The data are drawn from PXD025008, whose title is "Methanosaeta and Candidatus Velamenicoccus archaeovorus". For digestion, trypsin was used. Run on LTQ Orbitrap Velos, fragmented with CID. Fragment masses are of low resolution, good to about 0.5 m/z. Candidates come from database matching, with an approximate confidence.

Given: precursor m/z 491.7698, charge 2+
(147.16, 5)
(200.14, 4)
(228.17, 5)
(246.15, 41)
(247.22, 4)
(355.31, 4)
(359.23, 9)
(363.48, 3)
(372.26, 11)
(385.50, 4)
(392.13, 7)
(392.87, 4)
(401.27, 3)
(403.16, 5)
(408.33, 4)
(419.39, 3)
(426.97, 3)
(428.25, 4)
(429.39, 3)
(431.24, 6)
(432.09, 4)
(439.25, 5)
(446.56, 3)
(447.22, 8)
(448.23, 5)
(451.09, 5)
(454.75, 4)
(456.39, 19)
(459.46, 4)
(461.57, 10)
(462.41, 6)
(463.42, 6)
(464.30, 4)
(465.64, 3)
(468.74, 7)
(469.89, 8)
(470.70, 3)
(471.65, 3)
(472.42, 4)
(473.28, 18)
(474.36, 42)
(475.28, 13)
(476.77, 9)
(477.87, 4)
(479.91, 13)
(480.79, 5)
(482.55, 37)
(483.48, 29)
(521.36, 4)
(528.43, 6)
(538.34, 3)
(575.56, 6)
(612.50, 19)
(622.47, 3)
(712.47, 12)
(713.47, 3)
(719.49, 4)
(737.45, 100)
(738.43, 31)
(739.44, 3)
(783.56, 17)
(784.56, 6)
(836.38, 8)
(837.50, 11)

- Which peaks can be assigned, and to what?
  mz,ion
737.45,b7
246.15,y2
482.55,prec-18(2+)
738.43,b7 M+1
456.39,y8(2+)
783.56,y7
712.47,y6
836.38,b8
575.56,y5
784.56,y7 M+1
147.16,y1
200.14,b2
408.33,b4
521.36,b5
719.49,b7-18
622.47,b6
713.47,y6 M+1

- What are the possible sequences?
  {"AQAHLTDVK": "99%"}

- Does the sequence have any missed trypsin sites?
  Missed sites: 0.

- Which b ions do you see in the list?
  b2, b4, b5, b6, b7 and b8.